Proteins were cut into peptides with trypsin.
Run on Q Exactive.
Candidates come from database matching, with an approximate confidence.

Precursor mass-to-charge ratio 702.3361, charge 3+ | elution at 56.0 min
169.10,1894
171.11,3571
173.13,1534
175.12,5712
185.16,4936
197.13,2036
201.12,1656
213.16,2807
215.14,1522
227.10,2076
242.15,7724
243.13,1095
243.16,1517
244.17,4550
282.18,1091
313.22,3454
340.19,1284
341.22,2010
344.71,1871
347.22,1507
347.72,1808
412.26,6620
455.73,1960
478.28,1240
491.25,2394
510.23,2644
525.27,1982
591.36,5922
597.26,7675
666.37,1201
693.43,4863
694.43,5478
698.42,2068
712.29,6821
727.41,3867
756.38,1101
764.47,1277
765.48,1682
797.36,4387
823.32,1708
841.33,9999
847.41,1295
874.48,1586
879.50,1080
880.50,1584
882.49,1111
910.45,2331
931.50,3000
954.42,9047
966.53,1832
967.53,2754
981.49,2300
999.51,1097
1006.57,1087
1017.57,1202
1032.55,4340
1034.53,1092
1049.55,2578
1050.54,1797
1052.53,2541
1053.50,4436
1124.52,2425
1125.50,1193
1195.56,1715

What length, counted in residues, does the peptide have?
Residue count: 20.

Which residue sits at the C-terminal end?
It is arginine (R).

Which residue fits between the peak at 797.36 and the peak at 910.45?
Gap of 113.09 observed, consistent with residue mass 113.08 for leucine or isoleucine (L/I).

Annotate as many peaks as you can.
175.12 [y1], 185.16 [a2], 213.16 [b2], 340.19 [internal PEL], 510.23 [y4], 597.26 [y5], 712.29 [y6], 797.36 [b8], 823.32 [y7-H2O], 841.33 [y7], 910.45 [b9], 954.42 [y8], 981.49 [b10], 1052.53 [b11], 1124.52 [y10], 1195.56 [y11]

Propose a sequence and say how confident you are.
IVDEGGPELAAVLEDSGYDR
Probability: 0.99
Probable co-eluting peptide: IGAVPGIGASLSLSDAPALPAPK, 3+, precursor 701.40. Ions: 171.11 [b2], 242.15 [b3], 244.17 [y2], 341.22 [b4], 412.26 [y4], 693.43 [y7], 879.50 [y9], 966.53 [y10]